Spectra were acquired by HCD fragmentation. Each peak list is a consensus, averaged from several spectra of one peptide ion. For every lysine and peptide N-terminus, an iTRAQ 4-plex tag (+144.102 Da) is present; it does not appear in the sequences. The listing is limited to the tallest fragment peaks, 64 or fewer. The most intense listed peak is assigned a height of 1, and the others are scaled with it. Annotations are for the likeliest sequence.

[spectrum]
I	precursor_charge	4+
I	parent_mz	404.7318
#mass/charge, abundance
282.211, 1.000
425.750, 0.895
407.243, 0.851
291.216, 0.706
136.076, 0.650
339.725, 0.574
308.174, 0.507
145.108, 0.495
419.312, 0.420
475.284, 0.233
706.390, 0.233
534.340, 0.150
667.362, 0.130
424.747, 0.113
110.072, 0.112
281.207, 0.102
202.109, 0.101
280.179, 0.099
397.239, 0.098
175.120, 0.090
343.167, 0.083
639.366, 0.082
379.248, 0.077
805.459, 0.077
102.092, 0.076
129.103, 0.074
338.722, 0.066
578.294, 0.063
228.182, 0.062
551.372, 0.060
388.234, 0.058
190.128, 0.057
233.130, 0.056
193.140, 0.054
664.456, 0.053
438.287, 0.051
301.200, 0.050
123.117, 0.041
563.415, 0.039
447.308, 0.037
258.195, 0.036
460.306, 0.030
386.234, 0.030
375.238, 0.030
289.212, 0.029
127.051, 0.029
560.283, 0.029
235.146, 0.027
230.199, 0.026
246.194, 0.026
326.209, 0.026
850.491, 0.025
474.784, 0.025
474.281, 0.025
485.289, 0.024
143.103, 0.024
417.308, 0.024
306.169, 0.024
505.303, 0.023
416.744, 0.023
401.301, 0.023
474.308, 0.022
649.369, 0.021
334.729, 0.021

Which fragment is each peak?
{"136.076": "imm Y", "145.108": "cleaved tag", "280.179": "a1+", "282.211": "y2++", "291.216": "y1+", "308.174": "b1+", "339.725": "y3++", "379.248": "a2+", "388.234": "y4-H2O++", "397.239": "y4++", "407.243": "b2+", "416.744": "y5-H2O++", "425.750": "y5++", "475.284": "y6++", "560.283": "internal GDDK", "563.415": "y2+", "639.366": "a4+", "667.362": "b4+", "850.491": "y5+"}

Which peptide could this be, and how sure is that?
* YVPYVGDDKK (prob. 99%)